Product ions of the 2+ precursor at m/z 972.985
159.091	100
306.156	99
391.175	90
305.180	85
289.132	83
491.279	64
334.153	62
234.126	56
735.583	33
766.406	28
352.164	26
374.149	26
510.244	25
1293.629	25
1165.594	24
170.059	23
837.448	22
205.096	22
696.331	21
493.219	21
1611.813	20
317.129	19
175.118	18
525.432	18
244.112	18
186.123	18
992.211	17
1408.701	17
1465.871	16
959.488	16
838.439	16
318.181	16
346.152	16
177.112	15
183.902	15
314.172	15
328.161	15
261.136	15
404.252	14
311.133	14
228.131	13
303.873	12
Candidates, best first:
1. WFGFLEAQQAFQSVGTK as its M+1 isotope, probability 90%
Modifications: none; Molecular formula: C92H130N22O25; Calculated mass: 1942.9577 Da; Bond coverage: 8 of 16; Neutral mass: 1943.955 Da (M+1 peak)
What each peak is:
W immonium: 159.09
internal FG: 205.10
y3: 305.18
a2: 306.16
internal LEA: 314.17
internal GFL: 318.18
internal AQQ: 328.16
b2: 334.15
internal FGF: 352.16
b3: 391.18
y4: 404.25
y5: 491.28
y7: 766.41
y8: 837.45
y12: 1293.63

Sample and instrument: The sample was sourced from Homo sapiens. The proteins had been digested by trypsin. Method used for fragmentation: HCD.